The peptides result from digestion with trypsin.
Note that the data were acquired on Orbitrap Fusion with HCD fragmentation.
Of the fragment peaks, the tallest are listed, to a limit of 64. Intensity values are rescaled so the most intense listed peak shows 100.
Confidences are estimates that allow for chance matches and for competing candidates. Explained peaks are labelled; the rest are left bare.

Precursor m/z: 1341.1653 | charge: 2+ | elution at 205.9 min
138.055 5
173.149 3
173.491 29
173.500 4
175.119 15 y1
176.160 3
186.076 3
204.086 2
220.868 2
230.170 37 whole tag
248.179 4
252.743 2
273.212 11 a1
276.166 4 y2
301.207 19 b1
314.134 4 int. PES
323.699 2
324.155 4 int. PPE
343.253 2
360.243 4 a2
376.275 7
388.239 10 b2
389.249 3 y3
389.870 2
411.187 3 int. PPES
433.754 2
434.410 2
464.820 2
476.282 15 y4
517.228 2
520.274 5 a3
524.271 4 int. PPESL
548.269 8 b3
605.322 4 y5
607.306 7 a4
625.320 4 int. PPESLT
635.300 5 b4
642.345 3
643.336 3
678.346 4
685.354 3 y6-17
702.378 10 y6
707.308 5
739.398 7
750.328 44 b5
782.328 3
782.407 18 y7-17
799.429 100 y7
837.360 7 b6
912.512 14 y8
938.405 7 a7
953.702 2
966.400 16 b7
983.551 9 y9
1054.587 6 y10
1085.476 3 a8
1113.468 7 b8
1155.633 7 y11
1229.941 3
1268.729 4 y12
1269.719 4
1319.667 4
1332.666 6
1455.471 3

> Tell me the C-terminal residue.
R, arginine.

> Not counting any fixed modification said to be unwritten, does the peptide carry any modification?
Yes. The peptide carries the following: a TMT 6/10/11-plex tag on the N-terminus and carbamidomethylation on C3.

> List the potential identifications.
(+229.16)-ASC(+57.02)SDSEFTQALTAALPPESLTR (99%)

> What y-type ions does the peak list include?
y1, y2, y3, y4, y5, y6, y7, y8, y9, y10, y11 and y12.

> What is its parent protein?
MICOS complex subunit MIC60 (A0A481C5P1), residues 601 to 623; it is shared, with other genes numbering 14.

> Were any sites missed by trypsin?
Missed sites: 0.